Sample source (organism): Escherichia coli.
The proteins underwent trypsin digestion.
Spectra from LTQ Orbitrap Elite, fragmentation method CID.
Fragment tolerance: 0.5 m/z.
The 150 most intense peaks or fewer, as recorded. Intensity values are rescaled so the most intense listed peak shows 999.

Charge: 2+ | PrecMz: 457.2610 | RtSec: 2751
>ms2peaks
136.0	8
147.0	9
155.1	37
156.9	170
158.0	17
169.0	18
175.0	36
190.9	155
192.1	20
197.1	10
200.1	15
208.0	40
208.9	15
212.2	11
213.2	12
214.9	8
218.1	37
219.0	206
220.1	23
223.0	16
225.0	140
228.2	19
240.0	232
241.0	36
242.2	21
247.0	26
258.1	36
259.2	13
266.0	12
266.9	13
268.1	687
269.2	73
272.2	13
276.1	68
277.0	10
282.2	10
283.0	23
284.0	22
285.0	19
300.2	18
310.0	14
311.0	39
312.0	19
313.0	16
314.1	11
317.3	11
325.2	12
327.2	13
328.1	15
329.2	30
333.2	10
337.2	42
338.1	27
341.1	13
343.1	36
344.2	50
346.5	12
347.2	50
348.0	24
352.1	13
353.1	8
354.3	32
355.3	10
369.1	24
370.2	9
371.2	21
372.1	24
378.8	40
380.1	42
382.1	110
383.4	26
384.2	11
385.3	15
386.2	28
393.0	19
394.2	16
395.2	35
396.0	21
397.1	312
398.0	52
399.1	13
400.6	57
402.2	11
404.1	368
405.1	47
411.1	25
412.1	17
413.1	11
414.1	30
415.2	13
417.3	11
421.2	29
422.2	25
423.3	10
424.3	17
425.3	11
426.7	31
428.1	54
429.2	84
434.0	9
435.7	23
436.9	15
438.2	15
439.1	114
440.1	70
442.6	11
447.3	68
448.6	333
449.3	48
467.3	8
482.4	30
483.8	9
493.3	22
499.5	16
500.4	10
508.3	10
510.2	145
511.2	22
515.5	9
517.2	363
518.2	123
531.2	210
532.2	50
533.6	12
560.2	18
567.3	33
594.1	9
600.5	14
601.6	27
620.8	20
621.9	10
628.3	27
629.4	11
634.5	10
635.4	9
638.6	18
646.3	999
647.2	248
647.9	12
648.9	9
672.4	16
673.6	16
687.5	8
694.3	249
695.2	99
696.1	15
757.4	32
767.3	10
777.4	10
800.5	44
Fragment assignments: none
Peptide: unknown